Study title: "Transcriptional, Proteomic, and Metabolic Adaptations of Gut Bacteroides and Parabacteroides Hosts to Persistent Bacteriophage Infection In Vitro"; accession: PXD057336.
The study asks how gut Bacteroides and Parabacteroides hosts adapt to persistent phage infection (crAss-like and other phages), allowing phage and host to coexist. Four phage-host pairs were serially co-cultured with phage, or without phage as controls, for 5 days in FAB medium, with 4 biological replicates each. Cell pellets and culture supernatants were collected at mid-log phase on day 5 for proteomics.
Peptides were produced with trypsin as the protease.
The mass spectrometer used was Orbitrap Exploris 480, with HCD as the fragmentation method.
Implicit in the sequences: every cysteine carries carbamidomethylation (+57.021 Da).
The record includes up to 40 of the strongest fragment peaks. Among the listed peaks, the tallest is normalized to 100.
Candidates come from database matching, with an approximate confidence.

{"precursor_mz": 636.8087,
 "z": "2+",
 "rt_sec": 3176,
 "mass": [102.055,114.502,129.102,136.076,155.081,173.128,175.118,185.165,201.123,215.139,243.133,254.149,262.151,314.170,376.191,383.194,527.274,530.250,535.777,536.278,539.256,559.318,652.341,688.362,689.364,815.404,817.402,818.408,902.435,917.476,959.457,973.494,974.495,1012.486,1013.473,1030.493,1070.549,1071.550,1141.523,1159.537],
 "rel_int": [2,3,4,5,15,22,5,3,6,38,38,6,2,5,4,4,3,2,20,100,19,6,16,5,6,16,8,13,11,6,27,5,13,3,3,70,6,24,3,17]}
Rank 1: IEAGSYIYNSR (0.90)
PTMs: none
Elemental formula: C56H85N15O19
Monoisotopic mass: 1271.6146 Da
Explained intensity: 51%
Cleavages seen: 10 of 10
Observed mass: 1271.603 Da
Residues whose order the peaks leave open: none
Peak annotations: 175.12 y1, 262.15 y2, 376.19 y3, 539.26 y4, 652.34 y5, 815.40 y6, 902.44 y7, 959.46 y8, 1030.49 y9, 1159.54 y10, 243.13 b2, 314.17 b3, 1012.49 y9-H2O, 1013.47 y9-NH3, 1141.52 y10-H2O, 215.14 a2, 102.06 Imm-E, 136.08 Imm-Y
Likely interfering peptide: TVPGVEEGVVER, 2+, precursor 635.83. Ions: 201.12 b2, 559.32 y5, 688.36 y6, 817.40 y7, 973.49 y9, 1070.55 y10